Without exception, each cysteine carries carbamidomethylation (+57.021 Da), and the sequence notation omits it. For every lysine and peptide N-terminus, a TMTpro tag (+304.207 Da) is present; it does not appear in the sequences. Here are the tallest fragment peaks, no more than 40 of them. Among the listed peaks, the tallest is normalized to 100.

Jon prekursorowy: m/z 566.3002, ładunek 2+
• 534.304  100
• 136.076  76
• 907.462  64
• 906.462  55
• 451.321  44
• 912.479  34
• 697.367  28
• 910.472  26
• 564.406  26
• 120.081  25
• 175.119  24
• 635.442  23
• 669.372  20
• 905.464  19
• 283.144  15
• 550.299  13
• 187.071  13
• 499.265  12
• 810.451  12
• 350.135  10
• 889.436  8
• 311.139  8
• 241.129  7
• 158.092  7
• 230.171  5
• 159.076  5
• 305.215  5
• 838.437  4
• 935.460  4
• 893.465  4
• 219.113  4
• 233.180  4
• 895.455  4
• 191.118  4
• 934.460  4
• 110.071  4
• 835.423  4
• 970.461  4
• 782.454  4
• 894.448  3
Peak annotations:
mz,ion
534.304,precursor-CH4SO²⁺
697.367,b4
120.081,imm(F)
175.119,y1
669.372,a4
283.144,y4-NH3²⁺
550.299,b3
810.451,b5
158.092,y1-NH3
305.215,whole tag
782.454,a5
Match: GMGFLM(ox)R
Match confidence: high
Mods: oxidation on M6; Precursor mass error: -3.8 ppm; Matched intensity: 34%; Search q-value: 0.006; From protein: Stalled ribosome sensor GCN1 (GCN1, Q92616); Location: 2531-2537; Organism: Homo sapiens; Stretches of unproven order: G1-G3

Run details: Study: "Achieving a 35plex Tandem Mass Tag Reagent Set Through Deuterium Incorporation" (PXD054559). The sample originates from Homo sapiens. Sample conditions: material: cells. Enzyme: trypsin. Ion dissociation was performed by HCD.